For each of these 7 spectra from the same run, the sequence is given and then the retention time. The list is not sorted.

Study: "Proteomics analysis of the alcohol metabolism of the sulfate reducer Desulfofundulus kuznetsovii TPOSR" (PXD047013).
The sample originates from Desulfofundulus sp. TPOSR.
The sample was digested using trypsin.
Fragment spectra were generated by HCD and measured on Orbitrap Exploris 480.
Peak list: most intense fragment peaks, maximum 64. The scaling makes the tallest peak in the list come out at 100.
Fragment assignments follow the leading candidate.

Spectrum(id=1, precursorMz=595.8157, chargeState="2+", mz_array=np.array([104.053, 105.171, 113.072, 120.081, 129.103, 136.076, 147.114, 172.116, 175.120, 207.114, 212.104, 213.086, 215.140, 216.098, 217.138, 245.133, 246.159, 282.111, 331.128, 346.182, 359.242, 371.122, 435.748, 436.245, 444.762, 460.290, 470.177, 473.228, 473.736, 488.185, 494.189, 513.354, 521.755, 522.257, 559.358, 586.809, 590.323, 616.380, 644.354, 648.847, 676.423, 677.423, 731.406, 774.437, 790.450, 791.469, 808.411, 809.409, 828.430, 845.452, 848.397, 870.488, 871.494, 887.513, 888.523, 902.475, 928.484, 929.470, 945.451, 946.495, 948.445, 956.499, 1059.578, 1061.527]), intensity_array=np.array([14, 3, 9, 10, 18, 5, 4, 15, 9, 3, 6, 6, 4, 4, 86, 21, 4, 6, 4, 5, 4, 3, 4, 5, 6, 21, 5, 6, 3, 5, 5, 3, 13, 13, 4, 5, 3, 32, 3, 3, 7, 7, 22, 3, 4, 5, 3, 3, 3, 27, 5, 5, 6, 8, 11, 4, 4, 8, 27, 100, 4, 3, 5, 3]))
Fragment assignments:
y1 +R 175.120
y2 +A 246.159
y3 +I 359.242
y4 +T 460.290
y5 +V 559.358
y6 +G 616.380
y7 +D 731.406
y8 +N 845.452
y9 +T 946.495
y10 +I 1059.578
b2 +MI 245.133
b3 +T 346.182
y8-NH3 828.430
y9-H2O 928.484
y9-NH3 929.470
a2 217.138
precursor-H2O^2 586.809
int(IT) 215.140
int(TN) 216.098
int(TND) 331.128
immonium M 104.053
Top hit: MITNDGVTIAR
Match probability: 99%
Recorded at 19.8 min

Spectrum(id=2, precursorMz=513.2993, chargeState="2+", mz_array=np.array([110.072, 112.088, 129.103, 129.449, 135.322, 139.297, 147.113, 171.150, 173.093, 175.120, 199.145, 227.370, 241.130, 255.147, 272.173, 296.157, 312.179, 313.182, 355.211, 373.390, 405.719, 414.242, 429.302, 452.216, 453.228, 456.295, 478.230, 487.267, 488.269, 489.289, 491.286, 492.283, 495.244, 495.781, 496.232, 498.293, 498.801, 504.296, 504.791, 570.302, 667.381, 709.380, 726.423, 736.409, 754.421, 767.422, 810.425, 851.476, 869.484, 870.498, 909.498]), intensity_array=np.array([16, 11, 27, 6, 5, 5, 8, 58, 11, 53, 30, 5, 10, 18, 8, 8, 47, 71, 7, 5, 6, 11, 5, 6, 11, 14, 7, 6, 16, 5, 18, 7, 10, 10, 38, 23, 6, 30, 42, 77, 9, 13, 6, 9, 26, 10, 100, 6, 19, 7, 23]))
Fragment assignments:
y1 +R 175.120
y2 +P 272.173
y5 +PNS 570.302
b2 +VV 199.145
b4 +TR 456.295
b7 +PNS 754.421
b8 +P 851.476
y2-NH3 255.147
y6-NH3 709.380
y7-NH3 810.425
y7-NH3^2 405.719
y8-NH3 909.498
b7-H2O 736.409
a2 171.150
a7 726.423
precursor-H2O^2 504.296
int(TRP) 355.211
immonium R-NH3 112.088
Top hit: VVTRPNSPR
Match probability: 99%
Recorded at 10.6 min

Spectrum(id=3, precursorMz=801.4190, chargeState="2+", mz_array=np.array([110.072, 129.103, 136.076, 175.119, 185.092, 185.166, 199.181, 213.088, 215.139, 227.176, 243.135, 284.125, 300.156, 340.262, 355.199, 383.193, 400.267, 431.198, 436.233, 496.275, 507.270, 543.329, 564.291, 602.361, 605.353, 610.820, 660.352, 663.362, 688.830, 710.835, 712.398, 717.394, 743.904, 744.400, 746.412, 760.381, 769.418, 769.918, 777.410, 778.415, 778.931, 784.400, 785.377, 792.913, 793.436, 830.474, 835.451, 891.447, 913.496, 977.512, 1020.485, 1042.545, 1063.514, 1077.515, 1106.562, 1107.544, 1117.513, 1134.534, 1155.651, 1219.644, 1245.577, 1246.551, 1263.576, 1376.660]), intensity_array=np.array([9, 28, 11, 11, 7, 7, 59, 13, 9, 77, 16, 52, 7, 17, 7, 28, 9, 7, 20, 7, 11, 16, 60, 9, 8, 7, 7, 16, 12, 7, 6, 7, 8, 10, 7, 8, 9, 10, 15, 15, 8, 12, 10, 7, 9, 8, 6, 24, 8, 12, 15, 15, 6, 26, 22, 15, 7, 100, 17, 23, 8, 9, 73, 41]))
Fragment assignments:
y1 +R 175.119
y5 602.361
y6 +D 717.394
y7 +I 830.474
y8 +M[+15.9949] 977.512
y9 +E 1106.562
y10 +L 1219.644
y13^2 +PAV 743.904
b2 +DP 213.088
b3 +A 284.125
b4 +V 383.193
b5 +L 496.275
a2 185.092
a4 355.199
precursor-CH4SO^2 769.418
precursor-NH3^2 792.913
y13^2+i 744.400
precursor-CH4SO^2+i 769.918
Top hit: DPAVLEM[+15.9949]IDVAKER
Match probability: 99%
Recorded at 28.8 min

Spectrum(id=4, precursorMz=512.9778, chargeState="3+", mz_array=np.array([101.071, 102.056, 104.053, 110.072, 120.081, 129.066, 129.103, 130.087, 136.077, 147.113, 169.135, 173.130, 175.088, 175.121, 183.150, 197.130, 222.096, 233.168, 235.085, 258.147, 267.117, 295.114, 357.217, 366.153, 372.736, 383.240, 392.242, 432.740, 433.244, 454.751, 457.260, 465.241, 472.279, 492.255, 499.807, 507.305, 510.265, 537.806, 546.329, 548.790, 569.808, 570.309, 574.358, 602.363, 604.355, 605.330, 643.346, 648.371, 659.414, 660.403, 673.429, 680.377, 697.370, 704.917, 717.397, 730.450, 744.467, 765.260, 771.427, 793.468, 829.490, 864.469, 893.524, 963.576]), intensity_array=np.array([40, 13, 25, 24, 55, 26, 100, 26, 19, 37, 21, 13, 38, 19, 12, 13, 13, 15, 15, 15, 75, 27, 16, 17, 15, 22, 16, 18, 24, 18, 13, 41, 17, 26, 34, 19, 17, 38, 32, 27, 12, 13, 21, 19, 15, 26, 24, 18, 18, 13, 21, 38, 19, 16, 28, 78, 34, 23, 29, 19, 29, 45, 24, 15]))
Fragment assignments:
y1 +K 147.113
y5 574.358
y6 +V 673.429
y7 +A 744.467
y7^2 372.736
y12^2 648.371
y13^2 +I 704.917
b3 +KID 357.217
b4 +H[+15.9949] 510.265
b6 +IG 680.377
b7 +I 793.468
b9 +AV 963.576
b10^2 +K 546.329
b12^2 +DL 660.403
y1-H2O 129.103
y1-NH3 130.087
b4-H2O 492.255
precursor-NH3^3 507.305
immonium H 110.072
Top hit: KIDH[+15.9949]IGIAVKDLAK
Match probability: 90%
Recorded at 23.9 min

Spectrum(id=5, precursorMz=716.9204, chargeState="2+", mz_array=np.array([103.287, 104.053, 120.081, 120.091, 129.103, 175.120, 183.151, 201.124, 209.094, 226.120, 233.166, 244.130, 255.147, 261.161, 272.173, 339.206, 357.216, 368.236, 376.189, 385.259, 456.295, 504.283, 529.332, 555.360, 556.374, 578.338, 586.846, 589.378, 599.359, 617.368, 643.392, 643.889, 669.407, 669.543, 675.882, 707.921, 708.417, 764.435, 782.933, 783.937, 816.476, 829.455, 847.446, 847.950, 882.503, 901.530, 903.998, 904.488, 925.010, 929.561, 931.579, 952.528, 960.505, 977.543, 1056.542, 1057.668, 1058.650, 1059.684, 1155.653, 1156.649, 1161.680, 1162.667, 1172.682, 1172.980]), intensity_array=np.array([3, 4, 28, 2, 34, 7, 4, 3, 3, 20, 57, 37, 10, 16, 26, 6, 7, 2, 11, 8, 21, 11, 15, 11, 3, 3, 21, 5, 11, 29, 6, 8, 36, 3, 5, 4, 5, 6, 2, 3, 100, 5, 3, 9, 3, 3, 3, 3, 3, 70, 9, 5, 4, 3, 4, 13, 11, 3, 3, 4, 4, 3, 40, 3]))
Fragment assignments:
y1 +R 175.120
y2 +P 272.173
y3 +L 385.259
y4 +A 456.295
y5 +V 555.360
y6 +N 669.407
y7 +F 816.476
y8 +L 929.561
y9^2 +K 529.332
y10 +D 1172.682
y10^2 586.846
y11^2 +I 643.392
b2 +FI 261.161
b3 +D 376.189
b4 +K 504.283
b5 +L 617.368
b6 +F 764.435
b8 +NV 977.543
b10 +AL 1161.680
y2-NH3 255.147
y10-NH3 1155.653
b5-H2O 599.359
a2 233.166
precursor-H2O^2 707.921
int(DK) 244.130
int(IDK) 357.216
immonium F 120.081
y11^2+i 643.889
precursor-H2O^2+i 708.417
y10-NH3+i 1156.649
Top hit: FIDKLFNVALPR
Match probability: 99%
Recorded at 48.8 min

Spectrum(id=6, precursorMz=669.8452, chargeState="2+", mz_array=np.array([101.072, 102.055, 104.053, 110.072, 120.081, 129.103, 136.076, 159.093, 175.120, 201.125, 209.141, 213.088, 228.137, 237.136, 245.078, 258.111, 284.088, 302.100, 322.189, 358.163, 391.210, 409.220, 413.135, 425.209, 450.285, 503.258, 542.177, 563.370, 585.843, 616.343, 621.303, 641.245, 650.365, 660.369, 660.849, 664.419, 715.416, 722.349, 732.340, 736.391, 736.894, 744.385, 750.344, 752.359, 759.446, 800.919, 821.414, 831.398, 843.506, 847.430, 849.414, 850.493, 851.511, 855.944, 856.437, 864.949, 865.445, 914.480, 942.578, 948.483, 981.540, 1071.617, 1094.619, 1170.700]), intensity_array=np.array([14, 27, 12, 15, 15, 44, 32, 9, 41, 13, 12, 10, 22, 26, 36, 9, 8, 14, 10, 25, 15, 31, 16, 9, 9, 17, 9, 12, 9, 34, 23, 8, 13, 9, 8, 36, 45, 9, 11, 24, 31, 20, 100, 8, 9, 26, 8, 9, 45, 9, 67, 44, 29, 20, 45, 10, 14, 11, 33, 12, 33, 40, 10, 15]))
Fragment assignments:
y1 +R 175.120
y2 +F 322.189
y3 +K 450.285
y4 +I 563.370
y5 +T 664.419
y6 +W 850.493
y7 +M 981.540
y8 +I 1094.619
b2 +ED 245.078
b3 +I 358.163
a1 102.055
precursor-H2O^2 660.849
immonium M 104.053
immonium F 120.081
immonium W 159.093
Top hit: EDIMWTIKFR
Match probability: 90%
Recorded at 33.7 min

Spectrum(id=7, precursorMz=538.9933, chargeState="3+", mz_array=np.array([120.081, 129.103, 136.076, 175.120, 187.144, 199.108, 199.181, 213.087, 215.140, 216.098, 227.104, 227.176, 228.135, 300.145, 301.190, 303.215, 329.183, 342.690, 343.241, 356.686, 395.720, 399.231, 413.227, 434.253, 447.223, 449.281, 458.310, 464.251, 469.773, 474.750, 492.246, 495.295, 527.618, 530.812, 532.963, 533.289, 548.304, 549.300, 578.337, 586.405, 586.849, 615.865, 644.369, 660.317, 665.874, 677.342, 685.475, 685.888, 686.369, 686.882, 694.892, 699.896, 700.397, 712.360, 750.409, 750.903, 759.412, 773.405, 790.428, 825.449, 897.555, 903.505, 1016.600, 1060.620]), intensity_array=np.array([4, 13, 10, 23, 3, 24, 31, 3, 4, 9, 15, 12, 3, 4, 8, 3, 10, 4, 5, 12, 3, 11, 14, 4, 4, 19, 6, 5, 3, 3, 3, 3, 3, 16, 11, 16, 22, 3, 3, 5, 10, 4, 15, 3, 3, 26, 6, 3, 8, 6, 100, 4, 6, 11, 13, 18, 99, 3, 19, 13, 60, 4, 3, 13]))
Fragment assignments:
y1 +R 175.120
y4 +VIA 458.310
y5 +K 586.405
y6 +V 685.475
y6^2 343.241
y8 +PD 897.555
y8^2 449.281
y9 +Y 1060.620
y9^2 530.812
y11^2 +GL 615.865
b2 +IL 227.176
a2 199.181
int(LT-CO) 187.144
int(PD) 213.087
int(LT) 215.140
int(TGG) 216.098
int(GGL) 228.135
int(LTGG) 329.183
immonium Y 136.076
Top hit: ILTGGLYPDVKVIAR
Match probability: 99%
Recorded at 29.1 min